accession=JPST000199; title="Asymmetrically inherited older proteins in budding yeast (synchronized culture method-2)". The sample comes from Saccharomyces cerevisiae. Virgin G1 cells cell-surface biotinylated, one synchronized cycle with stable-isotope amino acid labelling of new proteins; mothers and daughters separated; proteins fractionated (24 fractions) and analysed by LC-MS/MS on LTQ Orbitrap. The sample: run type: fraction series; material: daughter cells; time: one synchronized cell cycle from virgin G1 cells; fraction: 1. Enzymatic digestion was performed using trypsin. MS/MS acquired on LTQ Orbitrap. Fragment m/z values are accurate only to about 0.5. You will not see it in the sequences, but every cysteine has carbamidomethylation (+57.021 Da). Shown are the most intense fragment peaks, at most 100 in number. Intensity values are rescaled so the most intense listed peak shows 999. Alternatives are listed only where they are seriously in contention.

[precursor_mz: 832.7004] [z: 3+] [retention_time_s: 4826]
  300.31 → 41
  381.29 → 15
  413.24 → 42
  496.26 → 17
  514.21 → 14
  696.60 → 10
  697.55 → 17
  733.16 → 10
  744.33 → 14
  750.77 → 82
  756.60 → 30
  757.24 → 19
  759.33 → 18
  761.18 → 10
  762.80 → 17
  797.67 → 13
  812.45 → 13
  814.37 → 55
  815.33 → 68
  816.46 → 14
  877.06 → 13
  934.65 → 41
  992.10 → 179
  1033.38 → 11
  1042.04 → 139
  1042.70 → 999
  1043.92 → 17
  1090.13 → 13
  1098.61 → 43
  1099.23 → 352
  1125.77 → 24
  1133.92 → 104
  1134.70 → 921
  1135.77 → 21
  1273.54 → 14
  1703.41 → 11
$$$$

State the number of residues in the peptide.
23 residues long.

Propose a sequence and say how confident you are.
DIAITDDEVMMDSDEGSGLDPHK[+6.0201] (confidence 99%)

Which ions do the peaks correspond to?
mz,ion
1042.70,y19(2+)
1134.70,y21(2+)
1099.23,y20(2+)
992.10,y18(2+)
750.77,y21-18(3+)
413.24,b4
300.31,b3
934.65,y17(2+)
756.60,y21(3+)
744.33,b7